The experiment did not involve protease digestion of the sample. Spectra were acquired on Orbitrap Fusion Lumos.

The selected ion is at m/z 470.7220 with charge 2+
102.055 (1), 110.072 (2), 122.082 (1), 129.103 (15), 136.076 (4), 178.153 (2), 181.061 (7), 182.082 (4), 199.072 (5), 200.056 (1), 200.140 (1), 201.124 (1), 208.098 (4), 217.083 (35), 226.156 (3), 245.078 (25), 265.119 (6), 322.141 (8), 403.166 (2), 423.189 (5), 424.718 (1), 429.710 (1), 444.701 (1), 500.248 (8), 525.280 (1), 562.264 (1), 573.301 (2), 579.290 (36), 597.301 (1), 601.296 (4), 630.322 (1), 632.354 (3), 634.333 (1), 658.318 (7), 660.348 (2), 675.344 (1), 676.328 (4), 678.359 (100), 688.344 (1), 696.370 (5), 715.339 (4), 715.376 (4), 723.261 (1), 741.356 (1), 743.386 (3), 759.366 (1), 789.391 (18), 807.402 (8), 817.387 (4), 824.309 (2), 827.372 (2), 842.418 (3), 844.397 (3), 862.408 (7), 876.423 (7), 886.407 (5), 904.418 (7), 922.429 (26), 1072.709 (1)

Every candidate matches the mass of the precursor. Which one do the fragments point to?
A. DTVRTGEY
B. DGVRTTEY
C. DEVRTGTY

It's C: DEVRTGTY.

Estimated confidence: firm
Peak assignments: 678.359 = y6-H2O | 579.290 = y5-H2O | 217.083 = a2 | 245.078 = b2 | 500.248 = b4 | 322.141 = y3-H2O | 807.402 = y7-H2O | 658.318 = b6 | 265.119 = y2-H2O | 423.189 = y4-H2O | 696.370 = y6 | 601.296 = b5 | 136.076 = imm. Y | 182.082 = y1 | 573.301 = a5 | 741.356 = b7-H2O | 102.055 = imm. E | 759.366 = b7 | 597.301 = y5 | 630.322 = a6